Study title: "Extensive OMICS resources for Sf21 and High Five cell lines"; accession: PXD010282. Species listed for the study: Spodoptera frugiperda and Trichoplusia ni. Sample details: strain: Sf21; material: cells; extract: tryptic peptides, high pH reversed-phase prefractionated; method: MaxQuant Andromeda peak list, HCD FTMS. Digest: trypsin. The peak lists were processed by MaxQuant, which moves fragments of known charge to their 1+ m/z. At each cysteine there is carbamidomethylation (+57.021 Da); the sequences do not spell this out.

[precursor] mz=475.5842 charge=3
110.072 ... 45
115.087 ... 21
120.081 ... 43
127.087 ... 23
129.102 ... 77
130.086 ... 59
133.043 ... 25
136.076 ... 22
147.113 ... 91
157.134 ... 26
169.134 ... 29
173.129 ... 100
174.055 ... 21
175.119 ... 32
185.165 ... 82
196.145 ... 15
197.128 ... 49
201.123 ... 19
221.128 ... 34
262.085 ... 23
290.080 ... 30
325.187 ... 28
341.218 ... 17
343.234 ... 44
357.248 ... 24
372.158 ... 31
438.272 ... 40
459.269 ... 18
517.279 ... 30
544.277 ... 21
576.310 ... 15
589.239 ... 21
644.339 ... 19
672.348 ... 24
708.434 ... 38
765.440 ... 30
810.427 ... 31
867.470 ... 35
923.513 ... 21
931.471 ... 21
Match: VLCELGHVCPLK
ID confidence: 99%
Close rivals: none found
Bonds covered: 5 of 11; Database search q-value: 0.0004; Neutral mass: 1423.731 Da; Residues whose order the peaks leave open: V1-E4, G6-V8, P10-L11
Matched peaks: 110.072 -> immonium H; 129.102 -> y1-H2O; 130.086 -> y1-NH3; 133.043 -> immonium C(cam); 147.113 -> y1; 185.165 -> a2; 357.248 -> y3; 517.279 -> y4; 810.427 -> y7; 923.513 -> y8